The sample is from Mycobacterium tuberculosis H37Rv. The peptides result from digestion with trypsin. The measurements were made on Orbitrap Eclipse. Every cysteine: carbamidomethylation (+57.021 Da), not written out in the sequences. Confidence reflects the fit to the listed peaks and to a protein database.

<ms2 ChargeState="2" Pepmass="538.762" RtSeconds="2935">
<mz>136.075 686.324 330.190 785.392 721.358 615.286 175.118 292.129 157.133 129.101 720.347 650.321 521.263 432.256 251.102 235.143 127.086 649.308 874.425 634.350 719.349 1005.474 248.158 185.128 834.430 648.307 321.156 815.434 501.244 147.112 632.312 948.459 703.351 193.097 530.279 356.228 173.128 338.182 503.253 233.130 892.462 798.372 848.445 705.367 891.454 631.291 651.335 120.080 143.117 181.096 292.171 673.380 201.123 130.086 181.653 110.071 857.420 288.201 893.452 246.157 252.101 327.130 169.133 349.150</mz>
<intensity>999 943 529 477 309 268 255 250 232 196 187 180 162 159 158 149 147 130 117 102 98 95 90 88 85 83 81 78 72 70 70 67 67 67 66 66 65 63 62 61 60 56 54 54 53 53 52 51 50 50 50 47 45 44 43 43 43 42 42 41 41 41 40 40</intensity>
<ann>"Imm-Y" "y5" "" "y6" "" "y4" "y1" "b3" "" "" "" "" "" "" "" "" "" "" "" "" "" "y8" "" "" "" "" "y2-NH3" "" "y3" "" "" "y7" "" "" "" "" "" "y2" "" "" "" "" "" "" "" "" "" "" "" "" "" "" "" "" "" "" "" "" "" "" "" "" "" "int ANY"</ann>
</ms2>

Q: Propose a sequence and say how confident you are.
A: AGYVANYYR
Certainty: 0.99
Not ruled out: nothing close

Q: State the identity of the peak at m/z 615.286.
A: The ion y4 gives the peak at m/z 615.286; it corresponds to the last 4 residues (NYYR), charge 1+.

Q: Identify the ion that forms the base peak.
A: m/z 136.075: Imm-Y, the immonium ion of tyrosine.

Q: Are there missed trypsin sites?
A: Zero missed sites.